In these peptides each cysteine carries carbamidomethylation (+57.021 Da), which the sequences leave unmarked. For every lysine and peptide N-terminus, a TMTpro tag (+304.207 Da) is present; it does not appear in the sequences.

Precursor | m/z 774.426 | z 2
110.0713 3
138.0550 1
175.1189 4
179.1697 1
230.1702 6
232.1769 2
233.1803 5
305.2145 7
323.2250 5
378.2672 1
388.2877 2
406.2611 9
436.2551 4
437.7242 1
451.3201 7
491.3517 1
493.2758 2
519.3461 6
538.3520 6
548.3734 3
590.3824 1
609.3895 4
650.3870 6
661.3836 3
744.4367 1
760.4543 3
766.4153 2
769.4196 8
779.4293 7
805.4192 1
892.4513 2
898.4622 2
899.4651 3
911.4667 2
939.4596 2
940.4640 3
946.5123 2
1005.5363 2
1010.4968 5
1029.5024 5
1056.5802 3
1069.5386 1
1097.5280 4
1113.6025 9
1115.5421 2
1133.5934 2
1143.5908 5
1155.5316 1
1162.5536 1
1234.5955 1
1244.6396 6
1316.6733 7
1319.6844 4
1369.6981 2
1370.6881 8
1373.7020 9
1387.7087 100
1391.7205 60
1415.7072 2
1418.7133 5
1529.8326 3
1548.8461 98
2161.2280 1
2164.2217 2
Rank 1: TLMECASK
Match probability: 0.99
Cleavages seen: 7 of 7
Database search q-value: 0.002
Source protein: tRNA methyltransferase 10 homolog C (Trmt10c, Q5U2R4)
Location: 114-121
Organism: Rattus norvegicus
Residues whose order the peaks leave open: none
Matched peaks: 451.32 = y1; 538.35 = y2; 609.39 = y3; 769.42 = y4; 898.46 = y5; 1029.50 = y6; 406.26 = b1; 519.35 = b2; 650.39 = b3; 779.43 = b4; 939.46 = b5; 1010.50 = b6; 1097.53 = b7; 378.27 = a1; 491.35 = a2; 911.47 = a5; 1069.54 = a7; 305.21 = tag ion; 899.47 = y5 M+1

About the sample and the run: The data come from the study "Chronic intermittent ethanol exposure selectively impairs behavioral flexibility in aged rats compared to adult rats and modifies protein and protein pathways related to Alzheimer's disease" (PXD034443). The sample was prepared from Rattus norvegicus. Sample details: material: hippocampus; time: aged (70 weeks old at start); tmt mix: ethanol gavage and water gavage rats; fraction: 6. Proteins were cut into peptides with trypsin. Instrument for these spectra: Q Exactive HF.